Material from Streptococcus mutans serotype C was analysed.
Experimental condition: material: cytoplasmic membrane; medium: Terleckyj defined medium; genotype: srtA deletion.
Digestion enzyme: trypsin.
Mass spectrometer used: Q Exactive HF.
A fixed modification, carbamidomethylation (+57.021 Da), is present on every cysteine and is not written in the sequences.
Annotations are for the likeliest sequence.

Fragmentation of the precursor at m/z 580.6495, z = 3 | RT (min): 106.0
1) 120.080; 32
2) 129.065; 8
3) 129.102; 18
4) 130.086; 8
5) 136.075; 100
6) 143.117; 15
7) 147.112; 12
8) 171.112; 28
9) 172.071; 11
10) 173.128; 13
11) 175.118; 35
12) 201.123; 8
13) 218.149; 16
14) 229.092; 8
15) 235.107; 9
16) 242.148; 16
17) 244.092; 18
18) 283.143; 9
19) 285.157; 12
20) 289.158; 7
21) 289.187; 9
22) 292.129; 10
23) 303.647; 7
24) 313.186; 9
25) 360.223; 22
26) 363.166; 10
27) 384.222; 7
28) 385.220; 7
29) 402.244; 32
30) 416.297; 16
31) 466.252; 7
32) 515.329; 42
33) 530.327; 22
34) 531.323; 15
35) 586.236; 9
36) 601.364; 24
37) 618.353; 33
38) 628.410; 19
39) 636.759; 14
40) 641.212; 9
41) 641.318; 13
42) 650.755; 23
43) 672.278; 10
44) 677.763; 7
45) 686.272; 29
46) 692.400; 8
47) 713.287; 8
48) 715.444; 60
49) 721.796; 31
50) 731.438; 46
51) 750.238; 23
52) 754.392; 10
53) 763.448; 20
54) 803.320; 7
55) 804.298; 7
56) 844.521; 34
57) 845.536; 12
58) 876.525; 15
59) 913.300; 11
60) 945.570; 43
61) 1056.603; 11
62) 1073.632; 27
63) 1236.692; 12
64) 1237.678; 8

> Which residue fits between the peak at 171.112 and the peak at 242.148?
A difference of 71.036 is observed; it matches alanine (A), residue mass 71.037.

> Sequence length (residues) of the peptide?
It has 15 residues.

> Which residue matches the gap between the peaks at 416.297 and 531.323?
The gap equals 115.026 and corresponds to aspartate (D), which has a residue mass of 115.027.

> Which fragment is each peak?
y1 +R (175.118), y3 +LK (416.297), y4 +D (531.323), y5 +S (618.353), y6 +L (731.438), y7 +L (844.521), y8 +T (945.570), y9 +Q (1073.632), y10 +Y (1236.692), b2 +LG (171.112), b3 +A (242.148), y9-NH3 (1056.603), a2 (143.117), internal-GAD (244.092), Imm-F (120.080), Imm-Y (136.075)

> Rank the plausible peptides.
LGADFYQTLLSDLKR (confidence 99%)
Likely also present: M(ox)PCTEDYLSLILNR/3 at m/z 580.95, with y3 (402.244), y4 (515.329), y5 (628.410), y6 (715.444), b6 (750.238), b7 (913.300)